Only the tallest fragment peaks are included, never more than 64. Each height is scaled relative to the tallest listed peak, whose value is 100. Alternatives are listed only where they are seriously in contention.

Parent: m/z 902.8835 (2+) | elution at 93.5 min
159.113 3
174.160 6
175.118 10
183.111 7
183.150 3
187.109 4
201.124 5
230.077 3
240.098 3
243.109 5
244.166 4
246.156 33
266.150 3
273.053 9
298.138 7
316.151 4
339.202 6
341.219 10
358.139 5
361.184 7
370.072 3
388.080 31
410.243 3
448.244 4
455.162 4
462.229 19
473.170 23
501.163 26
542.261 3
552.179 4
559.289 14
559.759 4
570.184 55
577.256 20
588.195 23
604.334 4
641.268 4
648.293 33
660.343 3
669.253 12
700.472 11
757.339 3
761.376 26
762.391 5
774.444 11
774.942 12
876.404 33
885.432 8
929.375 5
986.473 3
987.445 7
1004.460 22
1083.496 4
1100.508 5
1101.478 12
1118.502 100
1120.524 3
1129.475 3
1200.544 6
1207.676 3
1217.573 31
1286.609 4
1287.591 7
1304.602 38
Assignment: C[Pyro-carbamidomethyl]EDLSVNQDLADTDAR, likely, 75%; something unlisted, long shot, 25%
Peaks accounted for: 175.12 = y1, 246.16 = y2, 361.18 = y3, 462.23 = y4, 577.26 = y5, 648.29 = y6, 761.38 = y7, 876.40 = y8, 1004.46 = y9, 1118.50 = y10, 559.76 = y10^2, 1217.57 = y11, 1304.60 = y12, 273.05 = b2, 388.08 = b3, 501.16 = b4, 588.20 = b5, 1101.48 = y10-NH3, 1200.54 = y11-NH3, 370.07 = b3-H2O, 570.18 = b5-H2O, 669.25 = b6-H2O, 473.17 = a4, 159.11 = int. SV-CO, 183.11 = int. LS-H2O, 187.11 = int. SV, 201.12 = int. LS, 243.11 = int. NQ, 298.14 = int. DLS-H2O, 316.15 = int. DLS

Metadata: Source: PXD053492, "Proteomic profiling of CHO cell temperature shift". The biological material was derived from Cricetulus griseus. Sample details: strain: CHO-K1 (monoclonal antibody producing); material: cells; medium: SFM-II; treatment: temperature shift to 31 °C. The proteins were cleaved with trypsin. Spectra from Orbitrap Eclipse, fragmentation method HCD.